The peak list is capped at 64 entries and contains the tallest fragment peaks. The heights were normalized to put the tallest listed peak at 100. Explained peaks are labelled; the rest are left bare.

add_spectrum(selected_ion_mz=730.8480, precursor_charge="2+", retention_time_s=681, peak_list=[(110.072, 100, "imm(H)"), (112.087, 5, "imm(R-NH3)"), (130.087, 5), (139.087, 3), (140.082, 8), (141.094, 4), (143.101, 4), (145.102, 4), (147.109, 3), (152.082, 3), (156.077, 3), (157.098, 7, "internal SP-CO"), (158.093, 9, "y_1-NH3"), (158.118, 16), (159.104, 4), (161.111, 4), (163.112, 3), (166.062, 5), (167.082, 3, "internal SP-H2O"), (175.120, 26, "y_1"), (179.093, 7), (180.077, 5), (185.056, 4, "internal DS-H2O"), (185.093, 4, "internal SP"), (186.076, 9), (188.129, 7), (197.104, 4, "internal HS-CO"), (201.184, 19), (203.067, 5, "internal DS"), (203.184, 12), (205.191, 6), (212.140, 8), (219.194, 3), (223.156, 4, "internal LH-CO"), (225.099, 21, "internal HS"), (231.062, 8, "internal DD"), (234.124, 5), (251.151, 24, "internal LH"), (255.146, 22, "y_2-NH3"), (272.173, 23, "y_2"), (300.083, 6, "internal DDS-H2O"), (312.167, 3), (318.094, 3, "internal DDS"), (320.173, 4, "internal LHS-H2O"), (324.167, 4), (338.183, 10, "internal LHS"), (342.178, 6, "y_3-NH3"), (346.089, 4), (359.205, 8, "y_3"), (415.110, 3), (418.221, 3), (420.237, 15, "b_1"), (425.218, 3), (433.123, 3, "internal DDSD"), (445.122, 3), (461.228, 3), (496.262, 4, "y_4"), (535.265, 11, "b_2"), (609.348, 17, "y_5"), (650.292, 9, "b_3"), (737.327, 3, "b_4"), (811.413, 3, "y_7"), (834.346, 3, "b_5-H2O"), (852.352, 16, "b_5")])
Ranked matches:
- [+304.2054]-DDDSDLHSPR	0.99
Formula: C52[13C]7H93N18[15N]O24
Monoisotopic mass: 1459.6846 Da
Error: -2.2 ppm
Bond coverage: 9 of 9
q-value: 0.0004
Order not shown by the fragments: none

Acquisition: The sample was sourced from Rattus rattus. Recorded for this sample: material: INS-1E insulinoma cells; strain: INS-1E. The protein sample was treated with trypsin for digestion. Setup: LTQ Orbitrap Velos, HCD.